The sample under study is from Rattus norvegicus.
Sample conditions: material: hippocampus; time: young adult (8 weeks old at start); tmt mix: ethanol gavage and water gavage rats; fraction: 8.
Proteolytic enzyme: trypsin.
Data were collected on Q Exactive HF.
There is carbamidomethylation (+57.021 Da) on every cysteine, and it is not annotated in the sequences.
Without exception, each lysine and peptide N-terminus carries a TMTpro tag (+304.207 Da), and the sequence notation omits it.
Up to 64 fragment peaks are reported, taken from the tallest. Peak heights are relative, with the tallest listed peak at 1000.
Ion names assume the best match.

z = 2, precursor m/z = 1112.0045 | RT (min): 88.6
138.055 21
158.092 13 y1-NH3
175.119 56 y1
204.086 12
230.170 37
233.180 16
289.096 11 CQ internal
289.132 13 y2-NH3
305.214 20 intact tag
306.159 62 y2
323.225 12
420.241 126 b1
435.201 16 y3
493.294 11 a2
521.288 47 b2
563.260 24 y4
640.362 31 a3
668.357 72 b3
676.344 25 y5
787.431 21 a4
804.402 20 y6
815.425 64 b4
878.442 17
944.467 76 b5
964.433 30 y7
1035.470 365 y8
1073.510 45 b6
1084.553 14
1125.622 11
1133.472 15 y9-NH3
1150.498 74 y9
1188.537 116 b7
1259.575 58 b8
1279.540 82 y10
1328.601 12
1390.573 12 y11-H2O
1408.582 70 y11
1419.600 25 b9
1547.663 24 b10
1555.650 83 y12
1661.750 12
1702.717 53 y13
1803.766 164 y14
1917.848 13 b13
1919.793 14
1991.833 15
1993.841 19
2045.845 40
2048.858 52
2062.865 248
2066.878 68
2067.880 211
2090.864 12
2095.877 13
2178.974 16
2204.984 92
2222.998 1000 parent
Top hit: DTFFEEDACQLQEMR (99%)
PTMs: only the fixed ones
Backbone bonds with an ion: 14 of 14
Protein match: MTCL family member 3 (Mtcl3, A0ABK0L8H3)
Protein positions: 379-393
Taxon: Rattus norvegicus
Stretches of unproven order: none